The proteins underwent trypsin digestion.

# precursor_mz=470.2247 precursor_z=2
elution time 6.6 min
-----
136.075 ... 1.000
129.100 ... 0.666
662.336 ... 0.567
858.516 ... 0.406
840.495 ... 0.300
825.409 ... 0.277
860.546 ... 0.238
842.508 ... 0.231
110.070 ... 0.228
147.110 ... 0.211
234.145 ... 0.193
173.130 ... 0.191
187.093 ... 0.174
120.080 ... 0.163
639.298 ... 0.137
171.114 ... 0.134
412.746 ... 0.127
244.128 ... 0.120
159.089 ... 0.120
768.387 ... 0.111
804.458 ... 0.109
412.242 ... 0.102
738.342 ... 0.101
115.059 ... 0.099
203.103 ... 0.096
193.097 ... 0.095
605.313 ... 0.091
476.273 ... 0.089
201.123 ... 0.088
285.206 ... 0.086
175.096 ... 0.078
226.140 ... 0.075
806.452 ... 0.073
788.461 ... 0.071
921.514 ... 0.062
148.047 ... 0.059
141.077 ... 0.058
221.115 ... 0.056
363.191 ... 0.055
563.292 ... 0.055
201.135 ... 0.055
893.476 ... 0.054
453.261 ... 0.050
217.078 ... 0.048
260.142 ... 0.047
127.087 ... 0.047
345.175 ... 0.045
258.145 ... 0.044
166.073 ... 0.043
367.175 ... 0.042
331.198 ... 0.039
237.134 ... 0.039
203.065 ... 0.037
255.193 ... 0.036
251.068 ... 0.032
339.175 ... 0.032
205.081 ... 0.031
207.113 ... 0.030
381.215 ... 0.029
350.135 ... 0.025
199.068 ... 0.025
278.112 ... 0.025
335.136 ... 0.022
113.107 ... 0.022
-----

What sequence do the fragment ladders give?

The precursor's neutral mass is 938.435 Da, given m/z 470.2247 and charge 2+.

With water plus a proton (19.018) as the starting point, the y ladder from the C-terminus reads:
y1 147.110: +128.092 = K
y2 234.145: +87.035 = S
y3 363.191: +129.046 = E
y4 476.273: +113.082 = L/I
y5 605.313: +129.040 = E
y6 662.336: +57.023 = G
y7 825.409: +163.073 = Y
How far from the last y ion to MH+? 114.03 = perhaps N, or G + G

b series, N-terminal residue first, counted from a proton (1.007):
b? 278.112: +277.105 = possibly N + Y
b? 335.136: +57.024 = G

Partial sequence: [gap 114.03]YGELESK. Read L as L or I.

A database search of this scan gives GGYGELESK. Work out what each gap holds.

- GG: calculated 114.043, observed 114.03
Its calculated mass is 938.435 Da, and the precursor gives 938.435.

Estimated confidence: 99%
Fragment assignments:
immonium Y	136.075
y6	662.336
y7	825.409
y1	147.110
y2	234.145
y5	605.313
y4	476.273
y3	363.191
y3-H2O	345.175
internal YGE	350.135
b3	278.112
b4	335.136